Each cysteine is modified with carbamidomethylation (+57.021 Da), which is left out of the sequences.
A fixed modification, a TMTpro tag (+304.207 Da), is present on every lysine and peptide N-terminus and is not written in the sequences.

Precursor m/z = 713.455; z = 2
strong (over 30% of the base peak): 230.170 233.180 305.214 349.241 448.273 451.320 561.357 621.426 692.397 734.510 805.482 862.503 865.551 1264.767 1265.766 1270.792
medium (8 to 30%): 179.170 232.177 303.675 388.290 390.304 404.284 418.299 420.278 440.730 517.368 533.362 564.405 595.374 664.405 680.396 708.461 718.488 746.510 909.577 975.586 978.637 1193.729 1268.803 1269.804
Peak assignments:
tag ion: 305.214
a1: 420.278
b1: 448.273
y1: 451.320
a2: 533.362
b2: 561.357
y2: 564.405
y3: 621.426
a3: 664.405
b3: 692.397
y4: 734.510
b4: 805.482
b5: 862.503
y5: 865.551
b6: 975.586
y6: 978.637
Proposed sequence: E[+14.0157]IMLGLK [90%]
Mods: methylation on E1; Elemental formula: C53[13C]14H118N10[15N]4O16S; Calculated mass: 1424.8922 Da; Matched intensity: 56%; Bond coverage: 6 of 6; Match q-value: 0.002; Species: Homo sapiens; Residues the ladder does not order: none

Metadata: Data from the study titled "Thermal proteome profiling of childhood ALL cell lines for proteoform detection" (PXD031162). The sample originates from Homo sapiens. Conditions of this sample: material: cells; health: childhood B cell precursor acute lymphoblastic leukemia; extract: soluble protein after heat treatment; fraction: 56. The sample was digested using trypsin. The peptide ions were fragmented by HCD; the mass spectrometer was Q Exactive HF.